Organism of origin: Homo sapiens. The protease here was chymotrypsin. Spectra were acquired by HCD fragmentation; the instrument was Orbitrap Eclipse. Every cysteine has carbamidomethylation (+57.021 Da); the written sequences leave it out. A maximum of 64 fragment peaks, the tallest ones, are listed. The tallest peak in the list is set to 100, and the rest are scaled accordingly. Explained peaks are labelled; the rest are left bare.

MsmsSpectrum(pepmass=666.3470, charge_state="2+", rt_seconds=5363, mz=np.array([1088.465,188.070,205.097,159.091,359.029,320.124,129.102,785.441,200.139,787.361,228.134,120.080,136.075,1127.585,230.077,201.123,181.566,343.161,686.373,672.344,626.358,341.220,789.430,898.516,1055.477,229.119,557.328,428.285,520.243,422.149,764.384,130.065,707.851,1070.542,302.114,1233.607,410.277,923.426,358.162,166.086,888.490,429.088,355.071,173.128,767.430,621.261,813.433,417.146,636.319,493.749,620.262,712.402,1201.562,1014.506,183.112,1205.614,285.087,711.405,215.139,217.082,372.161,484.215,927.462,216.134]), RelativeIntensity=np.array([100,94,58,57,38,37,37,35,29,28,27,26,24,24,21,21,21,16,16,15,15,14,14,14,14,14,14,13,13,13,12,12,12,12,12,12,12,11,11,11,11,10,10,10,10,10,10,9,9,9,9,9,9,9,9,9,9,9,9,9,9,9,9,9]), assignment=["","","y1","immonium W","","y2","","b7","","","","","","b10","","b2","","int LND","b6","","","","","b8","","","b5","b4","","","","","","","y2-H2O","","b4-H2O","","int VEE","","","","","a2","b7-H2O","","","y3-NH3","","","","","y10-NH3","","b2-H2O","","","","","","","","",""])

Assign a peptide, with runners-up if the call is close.
ISKVEEVLNDW, 99%

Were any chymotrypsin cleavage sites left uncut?
1 missed: after L8.

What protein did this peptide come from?
Rab3 GTPase-activating protein catalytic subunit (RAB3GAP1, Q15042), residues 27 to 37.